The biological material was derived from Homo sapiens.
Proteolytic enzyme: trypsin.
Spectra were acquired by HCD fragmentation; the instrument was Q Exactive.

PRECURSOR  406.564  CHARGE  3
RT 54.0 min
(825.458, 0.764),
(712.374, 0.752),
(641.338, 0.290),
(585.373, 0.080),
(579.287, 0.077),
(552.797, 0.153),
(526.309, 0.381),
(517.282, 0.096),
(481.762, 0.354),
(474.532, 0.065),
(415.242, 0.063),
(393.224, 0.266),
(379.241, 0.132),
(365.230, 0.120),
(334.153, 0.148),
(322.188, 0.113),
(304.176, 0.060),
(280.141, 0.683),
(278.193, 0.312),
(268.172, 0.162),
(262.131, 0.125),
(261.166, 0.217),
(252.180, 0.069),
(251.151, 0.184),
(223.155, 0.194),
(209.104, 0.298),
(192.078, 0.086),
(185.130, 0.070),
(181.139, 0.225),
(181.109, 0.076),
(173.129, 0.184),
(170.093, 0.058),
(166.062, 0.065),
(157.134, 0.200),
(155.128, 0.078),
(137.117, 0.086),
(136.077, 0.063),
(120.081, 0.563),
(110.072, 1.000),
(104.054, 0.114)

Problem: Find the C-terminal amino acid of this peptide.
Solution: The residue is arginine (R).

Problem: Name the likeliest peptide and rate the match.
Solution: IAAHLADFTPR(+6), 0.99

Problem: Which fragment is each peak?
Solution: [(110.072, "immonium H"), (120.081, "immonium F"), (157.134, "a(2)"), (181.109, "internal AH-CO"), (181.139, "y(1)"), (185.130, "b(2)"), (209.104, "internal AH"), (223.155, "internal HL-CO"), (251.151, "internal HL"), (261.166, "y(2)-NH3"), (278.193, "y(2)"), (280.141, "internal AAH"), (322.188, "internal AHL"), (365.230, "a(4)"), (379.241, "y(3)"), (393.224, "b(4)"), (481.762, "y(8)^2"), (517.282, "y(9)^2"), (526.309, "y(4)"), (552.797, "y(10)^2"), (641.338, "y(5)"), (712.374, "y(6)"), (825.458, "y(7)")]

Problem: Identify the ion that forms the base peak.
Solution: Identity of m/z 110.072: immonium H - the immonium ion of histidine.

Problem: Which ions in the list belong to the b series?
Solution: b2 and b4.

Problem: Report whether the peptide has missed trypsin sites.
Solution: No missed cleavages.